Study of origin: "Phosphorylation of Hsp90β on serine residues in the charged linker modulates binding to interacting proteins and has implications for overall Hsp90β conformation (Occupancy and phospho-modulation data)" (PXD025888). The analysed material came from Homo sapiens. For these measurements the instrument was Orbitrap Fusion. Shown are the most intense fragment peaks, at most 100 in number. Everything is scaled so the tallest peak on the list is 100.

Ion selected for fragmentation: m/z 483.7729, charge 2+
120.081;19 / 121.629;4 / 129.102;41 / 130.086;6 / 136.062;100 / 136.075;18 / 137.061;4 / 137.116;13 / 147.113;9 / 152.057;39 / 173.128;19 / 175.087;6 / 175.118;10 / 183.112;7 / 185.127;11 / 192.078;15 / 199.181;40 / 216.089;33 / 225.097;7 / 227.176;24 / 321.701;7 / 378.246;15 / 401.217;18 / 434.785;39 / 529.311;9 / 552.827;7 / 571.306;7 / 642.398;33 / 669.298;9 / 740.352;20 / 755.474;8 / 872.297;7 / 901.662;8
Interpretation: LLLKGS[+79.9663]QK [high]
Modified residues: phosphorylation on S6
Formula: C40H76N11O14P
Error: +0.2 ppm
Intensity explained: 44%
Protein: Zinc finger protein Rlf (RLF, Q13129)
Organism: Homo sapiens
Labelled peaks: 129.102 [y1-H2O]; 130.086 [y1-NH3]; 147.113 [y1]; 199.181 [a2]; 227.176 [b2]; 321.701 [y6-H3PO4(2+)]; 378.246 [y7-H3PO4(2+)]; 401.217 [y4-H3PO4]; 434.785 [precursor-H3PO4(2+)]; 529.311 [y5-H3PO4]; 642.398 [y6-H3PO4]; 740.352 [y6]; 755.474 [y7-H3PO4]